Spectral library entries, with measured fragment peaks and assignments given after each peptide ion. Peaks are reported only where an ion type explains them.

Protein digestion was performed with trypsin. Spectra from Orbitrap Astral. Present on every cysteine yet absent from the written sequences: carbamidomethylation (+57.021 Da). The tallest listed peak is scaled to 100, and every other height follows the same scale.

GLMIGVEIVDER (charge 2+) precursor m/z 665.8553
mass=171.112;height=20 b2+
mass=175.119;height=26 y1+
mass=302.152;height=54 b3+
mass=304.161;height=41 y2+
mass=419.188;height=21 y3+
mass=760.383;height=44 y6+
mass=916.471;height=100 y8+
mass=1029.557;height=33 y9+
Probability: 99%